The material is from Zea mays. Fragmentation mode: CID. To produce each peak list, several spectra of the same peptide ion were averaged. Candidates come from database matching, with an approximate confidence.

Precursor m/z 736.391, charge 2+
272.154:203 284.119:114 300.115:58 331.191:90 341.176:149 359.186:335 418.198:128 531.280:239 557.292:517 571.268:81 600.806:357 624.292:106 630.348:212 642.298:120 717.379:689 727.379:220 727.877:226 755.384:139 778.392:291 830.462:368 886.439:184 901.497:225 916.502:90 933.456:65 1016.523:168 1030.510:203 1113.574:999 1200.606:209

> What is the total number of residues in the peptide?
14 residues long.

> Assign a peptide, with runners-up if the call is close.
TGLSPDALSVIENR 99%

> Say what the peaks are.
b3 at 272.15, PDA internal at 284.12, SPD internal at 300.12, a4 at 331.19, b4-H2O at 341.18, b4 at 359.19, y3 at 418.20, y4 at 531.28, y10(2+) at 557.29, b6 at 571.27, y11(2+) at 600.81, b7-H2O at 624.29, y5 at 630.35, b7 at 642.30, y6 at 717.38, precursor-H2O(2+) at 727.38, precursor-H2O(2+)+i at 727.88, b8 at 755.38, y7 at 830.46, y8 at 901.50, y9 at 1016.52, y10 at 1113.57, y11 at 1200.61

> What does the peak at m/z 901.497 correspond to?
Ion: y8. m/z: 901.497. Corresponds to the last 8 residues (ALSVIENR), charge 1+.

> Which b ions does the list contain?
b3, b4, b6, b7 and b8.

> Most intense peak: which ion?
What appears at m/z 1113.574 is y10, namely the last 10 residues (PDALSVIENR), charge 1+.